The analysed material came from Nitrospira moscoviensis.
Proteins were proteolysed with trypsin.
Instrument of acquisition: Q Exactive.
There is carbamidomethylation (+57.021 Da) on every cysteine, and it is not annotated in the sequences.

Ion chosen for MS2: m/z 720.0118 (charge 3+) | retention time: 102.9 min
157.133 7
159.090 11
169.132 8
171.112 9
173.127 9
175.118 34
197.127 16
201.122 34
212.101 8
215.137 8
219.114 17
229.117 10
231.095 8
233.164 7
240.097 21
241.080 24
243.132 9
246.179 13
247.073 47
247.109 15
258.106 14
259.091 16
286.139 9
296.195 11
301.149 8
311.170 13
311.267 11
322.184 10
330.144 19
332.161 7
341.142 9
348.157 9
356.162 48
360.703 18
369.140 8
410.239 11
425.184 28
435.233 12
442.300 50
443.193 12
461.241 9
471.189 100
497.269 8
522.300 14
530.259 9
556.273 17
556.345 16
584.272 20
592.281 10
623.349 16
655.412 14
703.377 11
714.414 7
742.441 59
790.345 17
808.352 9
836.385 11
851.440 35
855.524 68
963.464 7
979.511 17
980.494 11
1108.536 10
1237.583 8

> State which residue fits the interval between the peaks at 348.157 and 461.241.
The distance between the peaks is 113.084, which fits the residue mass of leucine or isoleucine (L/I), 113.084.

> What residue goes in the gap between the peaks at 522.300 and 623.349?
gap=101.049; residue=threonine (T); residue mass=101.048

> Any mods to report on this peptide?
Yes, the peptide has oxidation on M1.

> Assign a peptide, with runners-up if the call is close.
M(+15.99)VTLMESIEEQMPTSLFR (99%)

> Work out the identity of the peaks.
175.118 -> y1, 219.114 -> a2, 247.109 -> b2, 286.139 -> internal PTS, 322.184 -> y2, 330.144 -> b3-H2O, 348.157 -> b3, 360.703 -> y6^2+, 461.241 -> b4, 522.300 -> y4, 592.281 -> b5, 623.349 -> y5, 703.377 -> y6-NH3, 790.345 -> b7-H2O, 808.352 -> b7, 851.440 -> y7, 1108.536 -> y9, 1237.583 -> y10

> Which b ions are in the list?
b2, b3, b4, b5 and b7.

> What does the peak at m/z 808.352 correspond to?
You are looking at b7 at m/z 808.352, which corresponds to the first 7 residues (MVTLMES), charge 1+.